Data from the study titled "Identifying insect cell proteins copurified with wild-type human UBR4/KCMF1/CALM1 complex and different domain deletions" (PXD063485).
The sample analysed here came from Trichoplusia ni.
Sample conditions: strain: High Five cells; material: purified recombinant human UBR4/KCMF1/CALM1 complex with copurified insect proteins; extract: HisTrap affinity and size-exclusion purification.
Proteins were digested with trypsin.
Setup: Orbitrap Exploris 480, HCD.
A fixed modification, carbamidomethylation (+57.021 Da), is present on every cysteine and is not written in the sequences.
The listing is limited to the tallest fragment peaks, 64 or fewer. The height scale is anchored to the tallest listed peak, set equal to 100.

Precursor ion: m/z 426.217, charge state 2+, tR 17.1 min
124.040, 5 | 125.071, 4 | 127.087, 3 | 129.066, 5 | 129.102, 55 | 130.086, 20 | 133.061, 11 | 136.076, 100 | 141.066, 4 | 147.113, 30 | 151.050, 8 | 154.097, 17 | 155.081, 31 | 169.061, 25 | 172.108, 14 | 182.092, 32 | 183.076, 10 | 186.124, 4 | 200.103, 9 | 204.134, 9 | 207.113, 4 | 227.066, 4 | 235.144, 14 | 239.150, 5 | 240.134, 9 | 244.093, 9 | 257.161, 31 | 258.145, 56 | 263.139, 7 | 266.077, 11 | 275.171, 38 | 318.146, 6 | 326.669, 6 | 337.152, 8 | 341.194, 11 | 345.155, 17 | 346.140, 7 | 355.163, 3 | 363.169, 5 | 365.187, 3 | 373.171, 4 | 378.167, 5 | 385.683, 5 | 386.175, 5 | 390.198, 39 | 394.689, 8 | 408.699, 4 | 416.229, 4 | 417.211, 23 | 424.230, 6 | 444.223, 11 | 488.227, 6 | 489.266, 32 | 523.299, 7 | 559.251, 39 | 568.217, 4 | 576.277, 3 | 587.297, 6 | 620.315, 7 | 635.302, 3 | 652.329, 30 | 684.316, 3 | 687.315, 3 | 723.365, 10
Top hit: QAYVDQK, 0.99
Theoretical neutral mass: 850.4185 Da | Explained intensity: 72% | Backbone bonds with an ion: 6 of 6 | Protein match: Protein 4.1 homolog isoform X1 (LOC113494423, A0A7E5VJS5) | Taxon: Trichoplusia ni | Measured neutral mass: 850.419 Da | Order not fixed by the main ion series: none
Fragment matches:
| m/z | ion |
|---|---|
| 129.10 | y1-H2O+ |
| 130.09 | y1-NH3+ |
| 136.08 | immonium Y |
| 147.11 | y1+ |
| 172.11 | a2+ |
| 182.09 | b2-H2O+ |
| 183.08 | b2-NH3+ |
| 200.10 | b2+ |
| 235.14 | int. YV-CO |
| 244.09 | int. DQ |
| 257.16 | y2-H2O+ |
| 258.15 | y2-NH3+ |
| 263.14 | int. YV |
| 275.17 | y2+ |
| 326.67 | y5++ |
| 345.16 | b3-H2O+ |
| 346.14 | b3-NH3+ |
| 363.17 | b3+ |
| 373.17 | y3-NH3+ |
| 378.17 | int. YVD |
| 390.20 | y3+ |
| 417.21 | prec-H2O++ |
| 444.22 | b4-H2O+ |
| 489.27 | y4+ |
| 559.25 | b5-H2O+ |
| 635.30 | y5-NH3+ |
| 652.33 | y5+ |
| 687.32 | b6-H2O+ |
| 723.37 | y6+ |